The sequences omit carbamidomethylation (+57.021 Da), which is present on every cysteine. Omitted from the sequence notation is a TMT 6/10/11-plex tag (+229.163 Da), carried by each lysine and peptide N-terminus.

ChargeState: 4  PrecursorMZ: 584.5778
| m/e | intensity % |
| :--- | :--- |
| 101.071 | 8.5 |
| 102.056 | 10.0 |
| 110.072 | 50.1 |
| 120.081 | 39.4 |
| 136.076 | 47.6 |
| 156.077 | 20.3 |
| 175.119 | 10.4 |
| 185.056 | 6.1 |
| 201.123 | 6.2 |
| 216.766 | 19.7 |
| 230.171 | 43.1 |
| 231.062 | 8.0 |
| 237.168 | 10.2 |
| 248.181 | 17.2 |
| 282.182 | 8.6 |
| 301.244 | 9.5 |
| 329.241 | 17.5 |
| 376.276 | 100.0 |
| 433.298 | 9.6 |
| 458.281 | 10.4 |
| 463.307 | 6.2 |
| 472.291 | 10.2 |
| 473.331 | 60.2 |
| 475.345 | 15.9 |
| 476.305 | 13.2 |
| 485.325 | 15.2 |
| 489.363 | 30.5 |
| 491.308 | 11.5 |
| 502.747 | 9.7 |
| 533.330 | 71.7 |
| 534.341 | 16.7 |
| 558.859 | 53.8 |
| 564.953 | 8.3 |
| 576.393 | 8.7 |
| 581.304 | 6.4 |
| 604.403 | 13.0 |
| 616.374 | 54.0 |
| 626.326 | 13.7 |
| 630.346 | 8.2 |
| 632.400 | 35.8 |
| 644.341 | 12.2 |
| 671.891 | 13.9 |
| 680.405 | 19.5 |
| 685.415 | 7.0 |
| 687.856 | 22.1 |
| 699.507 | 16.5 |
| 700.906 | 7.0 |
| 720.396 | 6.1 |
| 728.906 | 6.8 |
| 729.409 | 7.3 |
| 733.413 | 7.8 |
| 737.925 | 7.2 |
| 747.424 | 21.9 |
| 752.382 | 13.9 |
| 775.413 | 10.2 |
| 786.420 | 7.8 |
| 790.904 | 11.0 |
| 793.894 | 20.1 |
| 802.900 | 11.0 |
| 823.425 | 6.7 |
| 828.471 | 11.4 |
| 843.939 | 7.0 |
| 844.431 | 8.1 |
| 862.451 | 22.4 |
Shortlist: {"VFGVDDNQDFNRPIIK": 0.99}
PTMs: only the fixed ones
Monoisotopic mass: 2334.2738 Da
Bonds covered: 13 of 15
Measured neutral mass: 2334.282 Da
Order not shown by the fragments: N11-R12, P13-I14
Explained peaks: imm. Q (101.071), imm. F (120.081), tag ion (230.171), int. DD (231.062), a1 (301.244), b1 (329.241), y1 (376.276), b2 (476.305), y6^2 (485.325), y2 (489.363), b3 (533.330), y7^2 (558.859), a4 (604.403), y8^2 (616.374), b4 (632.400), y9-NH3^2 (671.891), y9^2 (680.405), y4 (699.507), y10-NH3^2 (728.906), b5-H2O (729.409), b5 (747.424), y11-NH3^2 (786.420), y12-NH3^2 (843.939), b6-H2O (844.431), b6 (862.451)

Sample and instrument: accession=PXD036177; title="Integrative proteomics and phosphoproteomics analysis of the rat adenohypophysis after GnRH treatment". The biological material was derived from Rattus norvegicus. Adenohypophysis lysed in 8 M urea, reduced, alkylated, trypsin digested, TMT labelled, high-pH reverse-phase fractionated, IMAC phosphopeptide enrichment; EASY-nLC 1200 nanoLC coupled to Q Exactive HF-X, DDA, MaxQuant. The sample: material: adenohypophysis; multiplexed conditions: negative control and GnRH (gonadorelin) treated. Proteins were proteolysed with trypsin. The method of fragmentation was HCD.